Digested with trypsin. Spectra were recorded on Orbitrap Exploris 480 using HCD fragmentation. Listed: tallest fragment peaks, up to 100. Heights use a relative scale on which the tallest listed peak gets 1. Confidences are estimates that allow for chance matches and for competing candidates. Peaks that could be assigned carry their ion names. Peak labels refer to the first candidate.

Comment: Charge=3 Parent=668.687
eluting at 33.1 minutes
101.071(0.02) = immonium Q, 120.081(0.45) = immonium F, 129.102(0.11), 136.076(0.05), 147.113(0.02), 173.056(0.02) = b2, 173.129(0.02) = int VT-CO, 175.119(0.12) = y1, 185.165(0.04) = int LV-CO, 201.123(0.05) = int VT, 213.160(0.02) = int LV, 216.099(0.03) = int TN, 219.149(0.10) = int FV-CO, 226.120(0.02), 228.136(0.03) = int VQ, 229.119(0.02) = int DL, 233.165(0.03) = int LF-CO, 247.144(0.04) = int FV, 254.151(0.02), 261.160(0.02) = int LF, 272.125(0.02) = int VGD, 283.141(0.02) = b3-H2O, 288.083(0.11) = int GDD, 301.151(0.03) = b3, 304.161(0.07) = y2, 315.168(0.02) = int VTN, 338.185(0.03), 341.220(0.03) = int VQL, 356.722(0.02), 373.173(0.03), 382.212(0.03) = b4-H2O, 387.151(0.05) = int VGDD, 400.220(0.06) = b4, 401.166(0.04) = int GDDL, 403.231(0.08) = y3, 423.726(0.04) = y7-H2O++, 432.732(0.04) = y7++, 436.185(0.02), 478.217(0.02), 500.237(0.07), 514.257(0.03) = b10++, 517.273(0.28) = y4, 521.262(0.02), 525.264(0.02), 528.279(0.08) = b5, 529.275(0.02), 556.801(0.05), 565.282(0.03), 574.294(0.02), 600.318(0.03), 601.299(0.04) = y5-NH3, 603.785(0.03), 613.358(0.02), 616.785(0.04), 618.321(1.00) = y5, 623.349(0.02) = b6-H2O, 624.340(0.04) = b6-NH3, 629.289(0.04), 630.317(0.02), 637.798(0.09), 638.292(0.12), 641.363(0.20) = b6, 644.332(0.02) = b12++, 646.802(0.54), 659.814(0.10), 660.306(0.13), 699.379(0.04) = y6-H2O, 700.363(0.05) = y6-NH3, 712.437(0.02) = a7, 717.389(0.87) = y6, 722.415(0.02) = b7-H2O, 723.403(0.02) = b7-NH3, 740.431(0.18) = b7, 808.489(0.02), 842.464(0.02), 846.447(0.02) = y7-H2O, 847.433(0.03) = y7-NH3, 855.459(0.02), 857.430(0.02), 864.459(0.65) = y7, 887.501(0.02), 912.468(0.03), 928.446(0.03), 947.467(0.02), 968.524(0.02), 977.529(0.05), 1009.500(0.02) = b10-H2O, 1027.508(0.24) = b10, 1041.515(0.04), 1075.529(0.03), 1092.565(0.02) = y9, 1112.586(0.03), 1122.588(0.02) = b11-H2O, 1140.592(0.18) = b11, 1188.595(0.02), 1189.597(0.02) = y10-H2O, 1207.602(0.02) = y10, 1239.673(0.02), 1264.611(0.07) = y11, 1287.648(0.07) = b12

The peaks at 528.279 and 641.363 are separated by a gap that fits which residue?
The two peaks differ by 113.084; this matches leucine or isoleucine (L/I), residue mass 113.084.

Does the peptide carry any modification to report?
No modifications to list.

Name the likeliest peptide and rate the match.
* GDKVQLVGDDLFVTNVER [99%]